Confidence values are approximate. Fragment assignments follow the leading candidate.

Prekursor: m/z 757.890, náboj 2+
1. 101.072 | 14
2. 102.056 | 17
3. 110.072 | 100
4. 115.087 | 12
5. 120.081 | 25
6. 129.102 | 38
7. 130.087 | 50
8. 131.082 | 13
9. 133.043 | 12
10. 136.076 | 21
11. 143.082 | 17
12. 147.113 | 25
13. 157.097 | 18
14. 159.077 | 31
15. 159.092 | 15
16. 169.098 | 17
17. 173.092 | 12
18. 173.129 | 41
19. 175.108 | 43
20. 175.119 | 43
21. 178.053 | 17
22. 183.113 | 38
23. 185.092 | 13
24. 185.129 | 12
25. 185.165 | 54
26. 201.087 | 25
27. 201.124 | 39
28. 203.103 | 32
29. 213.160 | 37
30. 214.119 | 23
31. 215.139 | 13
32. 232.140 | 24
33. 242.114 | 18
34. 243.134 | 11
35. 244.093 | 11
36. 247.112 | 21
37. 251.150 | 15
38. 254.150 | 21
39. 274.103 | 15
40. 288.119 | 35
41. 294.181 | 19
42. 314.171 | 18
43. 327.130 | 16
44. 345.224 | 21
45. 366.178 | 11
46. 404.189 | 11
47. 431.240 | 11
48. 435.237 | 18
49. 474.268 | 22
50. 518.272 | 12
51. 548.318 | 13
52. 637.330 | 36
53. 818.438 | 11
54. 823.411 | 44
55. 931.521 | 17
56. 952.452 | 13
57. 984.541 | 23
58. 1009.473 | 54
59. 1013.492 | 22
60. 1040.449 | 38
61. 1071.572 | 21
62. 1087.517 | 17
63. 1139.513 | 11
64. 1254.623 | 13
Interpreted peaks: y1 +K 147.113, y9 984.541, y10 +S 1071.572, b3 +AGD 244.093, y1-H2O 129.102, y1-NH3 130.087, y8-H2O(2+) 435.237, b4-H2O 327.130, a2 101.072, imm(E) 102.056
Candidate: AGDTVSPEQLEALGK (90%)
Modifications: none
Chemical formula: C64H107N17O25
Calculated monoisotopic mass: 1513.7624 Da
Intensity explained: 15%
Bonds covered: 4 of 14
Neutral mass: 1513.765 Da
Order taken from the database: A1-D3, T4-V5, P7-G14

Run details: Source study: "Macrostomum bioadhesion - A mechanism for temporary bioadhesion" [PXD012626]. organism=Macrostomum lignano. Sample details: strain: DV1; material: tail tissue; extract: deglycosylated. Protein digestion was performed with trypsin. Instrument = Q Exactive; fragmentation = HCD.